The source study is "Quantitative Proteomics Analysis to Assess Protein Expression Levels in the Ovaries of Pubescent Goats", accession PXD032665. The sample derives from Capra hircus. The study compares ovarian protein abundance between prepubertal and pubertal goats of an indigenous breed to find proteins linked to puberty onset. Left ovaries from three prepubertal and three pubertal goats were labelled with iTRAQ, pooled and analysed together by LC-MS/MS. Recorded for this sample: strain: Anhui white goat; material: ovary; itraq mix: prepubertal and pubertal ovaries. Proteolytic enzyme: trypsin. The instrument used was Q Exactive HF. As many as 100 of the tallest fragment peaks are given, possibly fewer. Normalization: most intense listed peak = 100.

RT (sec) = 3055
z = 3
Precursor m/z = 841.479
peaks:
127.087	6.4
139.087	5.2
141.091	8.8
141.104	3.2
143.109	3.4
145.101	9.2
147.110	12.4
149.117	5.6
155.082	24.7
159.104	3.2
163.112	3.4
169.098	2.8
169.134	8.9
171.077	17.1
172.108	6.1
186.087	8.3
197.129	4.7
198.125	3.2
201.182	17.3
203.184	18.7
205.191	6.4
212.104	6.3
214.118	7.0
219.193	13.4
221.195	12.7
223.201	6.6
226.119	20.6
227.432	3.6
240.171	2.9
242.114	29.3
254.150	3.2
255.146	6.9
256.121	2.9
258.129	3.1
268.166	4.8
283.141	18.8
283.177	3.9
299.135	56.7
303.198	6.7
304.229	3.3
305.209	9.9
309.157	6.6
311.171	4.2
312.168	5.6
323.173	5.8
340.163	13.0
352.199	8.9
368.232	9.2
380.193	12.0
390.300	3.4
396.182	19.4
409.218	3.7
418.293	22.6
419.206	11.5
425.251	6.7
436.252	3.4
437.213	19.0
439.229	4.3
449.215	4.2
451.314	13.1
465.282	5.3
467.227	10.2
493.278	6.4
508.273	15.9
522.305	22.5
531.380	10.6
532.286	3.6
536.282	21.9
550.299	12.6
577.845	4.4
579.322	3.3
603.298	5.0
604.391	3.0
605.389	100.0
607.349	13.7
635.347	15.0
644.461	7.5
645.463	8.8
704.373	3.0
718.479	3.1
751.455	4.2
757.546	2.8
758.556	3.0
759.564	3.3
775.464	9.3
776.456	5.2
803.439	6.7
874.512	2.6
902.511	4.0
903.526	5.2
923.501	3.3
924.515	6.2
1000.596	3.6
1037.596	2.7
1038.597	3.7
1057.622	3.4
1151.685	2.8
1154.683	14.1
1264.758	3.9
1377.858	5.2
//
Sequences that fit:
  [Acetyl]-AGAGPAPGLPGAGGPVVPGPGAGIPGK[iTRAQ8plex]	highly likely
Modified residues: acetylation on the N-terminus and an iTRAQ 8-plex tag on K27
Chemical formula: C107[13C]7H184N31[15N]O32
Calculated monoisotopic mass: 2521.3960 Da
Species: Capra hircus
Measured neutral mass: 2521.415 Da
Fragment assignments: b(2) 171.077; int(GAG) 186.087; int(GGP) 212.104; a(3) 214.118; int(AGP) 226.119; b(3) 242.114; int(GPV) 254.150; int(PGL) 268.166; int(GAGP) 283.141; b(4) 299.135; y(3)(2+) 303.198; int(PGPG) 309.157; int(GGPV) 311.171; int(GPAP) 323.173; int(PGAGG) 340.163; int(PGPGA) 380.193; b(5) 396.182; int(PAPGL) 436.252; int(PGAGGP) 437.213; a(6) 439.229; b(6)-18 449.215; y(1) 451.314; b(6) 467.227; int(PGLPGA) 493.278; y(10)(2+) 577.845; b(8)-18 603.298; y(3) 605.389; y(4) 718.479; y(8) 1000.596; y(9) 1057.622; y(10) 1154.683